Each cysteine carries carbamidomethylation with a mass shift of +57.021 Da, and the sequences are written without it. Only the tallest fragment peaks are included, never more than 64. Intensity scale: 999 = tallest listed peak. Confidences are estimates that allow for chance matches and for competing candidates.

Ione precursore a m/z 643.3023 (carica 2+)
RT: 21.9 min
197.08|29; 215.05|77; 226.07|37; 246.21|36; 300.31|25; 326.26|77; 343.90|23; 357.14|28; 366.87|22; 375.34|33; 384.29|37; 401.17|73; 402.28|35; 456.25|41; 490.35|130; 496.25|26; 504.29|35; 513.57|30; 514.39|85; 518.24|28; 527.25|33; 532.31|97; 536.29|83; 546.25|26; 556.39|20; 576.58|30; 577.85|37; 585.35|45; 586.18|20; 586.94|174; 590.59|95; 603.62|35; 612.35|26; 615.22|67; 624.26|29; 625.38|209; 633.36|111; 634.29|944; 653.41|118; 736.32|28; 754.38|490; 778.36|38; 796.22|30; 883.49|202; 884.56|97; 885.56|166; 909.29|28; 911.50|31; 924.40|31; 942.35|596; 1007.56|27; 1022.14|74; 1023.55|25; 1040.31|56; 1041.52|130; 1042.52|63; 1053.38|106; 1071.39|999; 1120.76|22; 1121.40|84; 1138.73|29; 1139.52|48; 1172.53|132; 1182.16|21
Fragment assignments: 246.21 -> y2 +VK, 375.34 -> y3 +E, 490.35 -> y4 +D, 653.41 -> y5 +Y, 754.38 -> y6 +T, 885.56 -> y7 +M, 942.35 -> y8 +G, 1071.39 -> y9 +E, 536.29 -> y9++, 1172.53 -> y10 +T, 586.94 -> y10++, 215.05 -> b2 +IT, 401.17 -> b4 +EG, 532.31 -> b5 +M, 633.36 -> b6 +T, 796.22 -> b7 +Y, 911.50 -> b8 +D, 1040.31 -> b9 +E, 1139.52 -> b10 +V, 357.14 -> y3-H2O, 736.32 -> y6-H2O, 924.40 -> y8-H2O, 1053.38 -> y9-H2O, 197.08 -> b2-H2O, 326.26 -> b3-H2O, 514.39 -> b5-H2O, 615.22 -> b6-H2O, 778.36 -> b7-H2O, 1121.40 -> b10-H2O, 504.29 -> a5, 883.49 -> a8, 634.29 -> precursor-H2O++
Best match: ITEGMTYDEVK
Confidence: high
Share of listed intensity explained: 79% | Bonds covered: 10 of 10 | Protein: Outer membrane protein assembly factor BamE (FXB42_14810, A0A5D0WI15) | Protein positions: 141-151 | Species: Acetobacterium wieringae | Measured neutral mass: 1284.590 Da | Residues the ladder does not order: none

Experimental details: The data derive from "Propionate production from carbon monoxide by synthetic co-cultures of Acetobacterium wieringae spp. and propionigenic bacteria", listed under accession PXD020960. Organisms in this study: Acetobacterium wieringae and Anaerotignum neopropionicum DSM 3847. The study asks how a synthetic co-culture of the carboxydotrophic acetogen Acetobacterium wieringae strain JM and the propionigenic Anaerotignum neopropionicum converts carbon monoxide into propionate. Co-cultures grown on CO with acetate were sampled for proteomics at the acetogenic phase (day 4) and at later propionigenic phases (days 11 and 15); gel lanes were cut into slices and measured separately. Recorded for this sample: strain: Acetobacterium wieringae strain JM + Anaerotignum neopropionicum DSM 3847; material: cell pellet; treatment: carbon monoxide with 20 mM acetate; medium: basal medium with 1 mM formate, 0.1 g/L yeast extract, 20 mM acetate, CO/N2/CO2 (50:30:20) headspace; time: day 15; extract: SDS lysate, in-gel trypsin digest; fraction: gel slice 3. Proteins were cut into peptides with trypsin. Instrument and fragmentation method: LTQ Orbitrap, CID. The fragment scans are low resolution (about ±0.5 m/z).